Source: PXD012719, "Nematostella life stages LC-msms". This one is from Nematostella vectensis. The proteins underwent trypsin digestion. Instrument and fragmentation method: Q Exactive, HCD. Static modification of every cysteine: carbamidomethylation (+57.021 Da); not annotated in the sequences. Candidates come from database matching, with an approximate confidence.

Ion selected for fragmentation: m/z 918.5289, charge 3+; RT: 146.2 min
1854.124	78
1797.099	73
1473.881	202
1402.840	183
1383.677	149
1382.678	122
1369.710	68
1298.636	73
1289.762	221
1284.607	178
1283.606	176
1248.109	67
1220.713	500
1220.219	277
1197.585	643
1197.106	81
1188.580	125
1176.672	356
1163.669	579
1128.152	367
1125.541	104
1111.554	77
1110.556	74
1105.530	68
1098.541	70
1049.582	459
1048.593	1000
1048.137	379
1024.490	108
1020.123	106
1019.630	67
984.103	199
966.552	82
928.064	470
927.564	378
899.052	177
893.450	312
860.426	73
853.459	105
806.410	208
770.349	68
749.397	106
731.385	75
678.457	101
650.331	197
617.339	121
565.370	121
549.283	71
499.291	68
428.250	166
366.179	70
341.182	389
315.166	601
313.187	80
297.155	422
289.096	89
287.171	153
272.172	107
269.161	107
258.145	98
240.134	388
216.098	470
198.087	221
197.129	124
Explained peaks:
- b2-H2O, 198.09
- b2, 216.10
- a3, 287.17
- int ACG, 289.10
- b3-H2O, 297.16
- int KPS, 313.19
- b3, 315.17
- b4, 428.25
- b5, 499.29
- b8-NH3, 770.35
- y16 2+, 899.05
- y17 2+, 927.56
- y17 2+ isotope, 928.06
- y18 2+, 984.10
- y19 2+, 1019.63
- y20 2+, 1048.14
- y21 2+, 1128.15
- y22 2+, 1163.67
- y10, 1176.67
- y23 2+, 1220.22
- y23 2+ isotope, 1220.71
- y11, 1289.76
- y12, 1402.84
- y13, 1473.88
- y16, 1797.10
- y17, 1854.12
Leading candidate: NTVIACGALGPLLALIKPSTSIQFLR
Confidence in the match: 0.99
Modifications: only the fixed ones
Chemical formula: C125H213N33O34S
Calculated monoisotopic mass: 2752.5673 Da
Share of listed intensity explained: 51%
Organism: Nematostella vectensis
Precursor neutral mass: 2752.565 Da